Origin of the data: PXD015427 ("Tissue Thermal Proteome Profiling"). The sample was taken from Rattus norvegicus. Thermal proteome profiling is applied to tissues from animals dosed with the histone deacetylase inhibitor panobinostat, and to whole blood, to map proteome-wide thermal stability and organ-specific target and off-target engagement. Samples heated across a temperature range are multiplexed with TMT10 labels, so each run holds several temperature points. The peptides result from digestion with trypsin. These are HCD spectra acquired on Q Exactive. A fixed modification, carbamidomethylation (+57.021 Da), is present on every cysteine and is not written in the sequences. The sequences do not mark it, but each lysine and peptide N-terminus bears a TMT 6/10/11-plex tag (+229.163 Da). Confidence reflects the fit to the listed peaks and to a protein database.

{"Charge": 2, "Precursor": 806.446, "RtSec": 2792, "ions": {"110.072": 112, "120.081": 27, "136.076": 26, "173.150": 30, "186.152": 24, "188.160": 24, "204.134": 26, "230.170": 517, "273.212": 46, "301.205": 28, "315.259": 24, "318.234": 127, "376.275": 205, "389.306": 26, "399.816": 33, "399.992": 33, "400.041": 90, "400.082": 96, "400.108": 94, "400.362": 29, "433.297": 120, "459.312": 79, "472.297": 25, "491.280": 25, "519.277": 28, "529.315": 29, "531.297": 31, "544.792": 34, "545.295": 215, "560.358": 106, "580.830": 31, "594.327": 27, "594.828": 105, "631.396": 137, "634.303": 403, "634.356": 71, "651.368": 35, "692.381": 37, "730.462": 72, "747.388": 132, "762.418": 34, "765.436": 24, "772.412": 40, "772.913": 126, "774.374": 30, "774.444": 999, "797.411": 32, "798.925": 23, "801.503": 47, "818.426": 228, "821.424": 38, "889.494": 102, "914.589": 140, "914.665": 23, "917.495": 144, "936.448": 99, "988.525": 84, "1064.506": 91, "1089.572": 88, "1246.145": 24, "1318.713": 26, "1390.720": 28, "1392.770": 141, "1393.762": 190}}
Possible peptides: {"AW[+31.9898]DIAVATM[+15.9949]K": 0.90}
Calculated mass: 1610.8744 Da; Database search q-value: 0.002; Protein's organism: Rattus norvegicus; Observed mass: 1610.877 Da; Residues whose order the peaks leave open: none
Fragment annotation:
- cleaved tag, 230.170
- a(1), 273.212
- b(1), 301.205
- y(1), 376.275
- y(2)-CH4SO, 459.312
- a(2), 491.280
- b(2), 519.277
- y(3)-CH4SO, 560.358
- y(4)-CH4SO, 631.396
- b(3), 634.303
- y(5)-CH4SO, 730.462
- b(4), 747.388
- p-CH4SO++, 774.444
- y(6)-CH4SO, 801.503
- b(5), 818.426
- a(6), 889.494
- y(7)-CH4SO, 914.589
- b(6), 917.495
- b(7), 988.525
- b(8), 1089.572